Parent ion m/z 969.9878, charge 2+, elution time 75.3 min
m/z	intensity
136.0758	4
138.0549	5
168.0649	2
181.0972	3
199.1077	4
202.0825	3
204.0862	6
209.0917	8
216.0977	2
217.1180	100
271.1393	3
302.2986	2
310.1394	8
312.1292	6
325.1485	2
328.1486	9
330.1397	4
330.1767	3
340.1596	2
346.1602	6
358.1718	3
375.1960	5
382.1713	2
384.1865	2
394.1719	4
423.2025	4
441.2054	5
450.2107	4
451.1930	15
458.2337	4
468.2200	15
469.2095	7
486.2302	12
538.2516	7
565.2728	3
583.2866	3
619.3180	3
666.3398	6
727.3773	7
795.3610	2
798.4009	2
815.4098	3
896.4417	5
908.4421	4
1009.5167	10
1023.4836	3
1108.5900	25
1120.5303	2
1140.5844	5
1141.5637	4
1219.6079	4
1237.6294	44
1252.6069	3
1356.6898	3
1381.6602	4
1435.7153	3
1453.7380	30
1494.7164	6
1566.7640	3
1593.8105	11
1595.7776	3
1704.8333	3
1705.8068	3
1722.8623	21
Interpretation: GVGGSQPPDIDKTELVEPT
Confidence: high
Modified residues: none
Chemical formula: C83H135N21O32
Monoisotopic mass: 1937.9582 Da
Cleavages seen: 11 of 18
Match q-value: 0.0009
Protein: Aminopeptidase N (ANPEP, P15144)
Organism: Homo sapiens
Observed mass: 1937.961 Da
Order not fixed by the main ion series: G1-G4, P8-D9, K12-T13, L15-V16, P18-T19
Peak annotations: 199.1077 = y2-18, 202.0825 = int GGS, 216.0977 = int SQ, 217.1180 = y2, 271.1393 = b4, 310.1394 = int PPD, 328.1486 = y3-18, 330.1397 = int GGSQ, 330.1767 = a5, 340.1596 = b5-18, 346.1602 = y3, 358.1718 = b5, 458.2337 = a6, 468.2200 = b6-18, 469.2095 = b6-17, 486.2302 = b6, 538.2516 = int PPDID, 565.2728 = b7-18, 583.2866 = b7, 727.3773 = y13^2, 795.3610 = b9, 908.4421 = b10, 1023.4836 = b11, 1252.6069 = b13, 1356.6898 = y12, 1381.6602 = b14, 1435.7153 = y13-18, 1453.7380 = y13, 1593.8105 = b16, 1704.8333 = b17-18, 1705.8068 = b17-17, 1722.8623 = b17

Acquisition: Digest: trypsin.